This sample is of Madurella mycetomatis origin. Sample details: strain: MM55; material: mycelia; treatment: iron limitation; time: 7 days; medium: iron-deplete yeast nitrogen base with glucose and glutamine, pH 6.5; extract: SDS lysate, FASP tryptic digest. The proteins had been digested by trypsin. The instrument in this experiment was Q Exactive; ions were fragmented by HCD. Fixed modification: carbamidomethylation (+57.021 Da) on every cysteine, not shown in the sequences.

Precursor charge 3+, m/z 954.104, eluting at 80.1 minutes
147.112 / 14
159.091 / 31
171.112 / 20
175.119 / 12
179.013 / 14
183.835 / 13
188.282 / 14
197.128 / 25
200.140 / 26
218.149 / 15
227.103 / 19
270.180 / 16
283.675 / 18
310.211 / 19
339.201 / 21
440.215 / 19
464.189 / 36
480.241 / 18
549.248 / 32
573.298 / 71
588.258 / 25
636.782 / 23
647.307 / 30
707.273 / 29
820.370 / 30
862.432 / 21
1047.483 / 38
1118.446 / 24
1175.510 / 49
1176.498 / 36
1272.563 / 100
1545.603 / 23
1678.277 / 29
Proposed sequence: GTGFWPLQAPGTNFNPPEEIAGDCER
Conf.: 0.90
Modified residues: only the fixed ones; Calculated monoisotopic mass: 2859.2922 Da; Matched intensity: 42%; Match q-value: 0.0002; Taxon: Madurella mycetomatis; Measured neutral mass: 2859.290 Da; Order not fixed by the main ion series: G1-W5, P6-N15, P17-E19, A21-D23, C24-E25
Annotated peaks:
147.112 / 14 n/a
159.091 / 31 immonium W
171.112 / 20 n/a
175.119 / 12 y1
179.013 / 14 n/a
183.835 / 13 n/a
188.282 / 14 n/a
197.128 / 25 n/a
200.140 / 26 n/a
218.149 / 15 n/a
227.103 / 19 internal PE
270.180 / 16 n/a
283.675 / 18 n/a
310.211 / 19 n/a
339.201 / 21 n/a
440.215 / 19 n/a
464.189 / 36 y3
480.241 / 18 n/a
549.248 / 32 b5
573.298 / 71 n/a
588.258 / 25 y10^2
636.782 / 23 y11^2
647.307 / 30 n/a
707.273 / 29 y6
820.370 / 30 y7
862.432 / 21 n/a
1047.483 / 38 n/a
1118.446 / 24 n/a
1175.510 / 49 y10
1176.498 / 36 n/a
1272.563 / 100 y11
1545.603 / 23 n/a
1678.277 / 29 n/a